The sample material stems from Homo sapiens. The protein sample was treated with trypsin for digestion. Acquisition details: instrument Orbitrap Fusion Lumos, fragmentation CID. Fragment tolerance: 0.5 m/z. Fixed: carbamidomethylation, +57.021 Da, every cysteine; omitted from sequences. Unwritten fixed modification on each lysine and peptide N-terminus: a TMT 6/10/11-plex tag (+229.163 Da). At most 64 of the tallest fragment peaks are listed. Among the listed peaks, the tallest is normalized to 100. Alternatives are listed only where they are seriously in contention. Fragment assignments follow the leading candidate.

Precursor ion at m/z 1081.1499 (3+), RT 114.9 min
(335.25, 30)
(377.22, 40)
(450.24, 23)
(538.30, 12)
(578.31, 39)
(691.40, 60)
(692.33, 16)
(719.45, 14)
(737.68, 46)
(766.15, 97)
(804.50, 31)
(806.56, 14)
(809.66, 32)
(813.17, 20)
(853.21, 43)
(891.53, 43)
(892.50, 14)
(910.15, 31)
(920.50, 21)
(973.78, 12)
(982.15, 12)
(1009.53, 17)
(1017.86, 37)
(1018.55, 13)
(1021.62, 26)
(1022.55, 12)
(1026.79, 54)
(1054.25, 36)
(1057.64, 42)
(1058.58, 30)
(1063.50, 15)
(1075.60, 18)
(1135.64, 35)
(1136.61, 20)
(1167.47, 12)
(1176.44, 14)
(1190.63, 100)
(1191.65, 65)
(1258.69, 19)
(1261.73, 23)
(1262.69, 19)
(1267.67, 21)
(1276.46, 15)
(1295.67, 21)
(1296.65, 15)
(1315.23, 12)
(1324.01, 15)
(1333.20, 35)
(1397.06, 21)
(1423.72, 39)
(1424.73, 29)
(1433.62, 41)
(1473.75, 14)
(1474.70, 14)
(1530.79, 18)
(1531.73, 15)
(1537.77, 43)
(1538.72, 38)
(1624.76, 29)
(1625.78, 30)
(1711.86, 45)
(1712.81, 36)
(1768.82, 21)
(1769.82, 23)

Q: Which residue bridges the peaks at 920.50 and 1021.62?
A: Observed 101.12, residue mass 101.05, matched to threonine (T).

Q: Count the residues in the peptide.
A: Length: 28 residues.

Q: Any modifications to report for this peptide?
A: None to report.

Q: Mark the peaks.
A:
| m/z | ion |
|---|---|
| 1190.63 | y10 |
| 766.15 | y14^2 |
| 1191.65 | y10 iso1 |
| 691.40 | y5 |
| 1026.79 | b18^2 |
| 737.68 | y13^2 |
| 1711.86 | b14 |
| 1537.77 | b12 |
| 853.21 | y16^2 |
| 891.53 | y7 |
| 377.22 | b1 |
| 1423.72 | b11 |
| 578.31 | y4 |
| 1538.72 | b12 iso1 |
| 1712.81 | b14 iso1 |
| 1054.25 | y19^2 |
| 1135.64 | b9 |
| 809.66 | y15^2 |
| 910.15 | y17^2 |
| 804.50 | y6 |
| 1625.78 | b13 iso1 |
| 335.25 | y2 |
| 1424.73 | b11 iso1 |
| 1624.76 | b13 |
| 1021.62 | b8 |
| 1769.82 | b15 iso1 |
| 450.24 | y3 |
| 1261.73 | y11 |
| 1768.82 | b15 |
| 920.50 | b7 |
| 1397.06 | b25^2 |
| 1295.67 | b10 |
| 813.17 | b13^2 |
| 1136.61 | b9 iso1 |
| 1262.69 | y11 iso1 |
| 1075.60 | y9 |
| 1530.79 | y14 |
| 692.33 | y5 iso1 |
| 1276.46 | b23^2 |
| 1531.73 | y14 iso1 |
| 1296.65 | b10 iso1 |
| 806.56 | b6 |
| 719.45 | b5 |
| 1176.44 | b21^2 |
| 1473.75 | y13 |
| 1474.70 | y13 iso1 |
| 892.50 | y7 iso1 |
| 538.30 | y9^2 |
| 982.15 | b17-H2O^2 |
| 1022.55 | b8 iso1 |

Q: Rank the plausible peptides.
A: FPGTSSNTNCQNSSGPDADPSSLLQDCR
Chance of being right: 99%

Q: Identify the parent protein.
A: E3 ubiquitin-protein ligase UBR5 (UBR5, O95071), residues 682 to 709.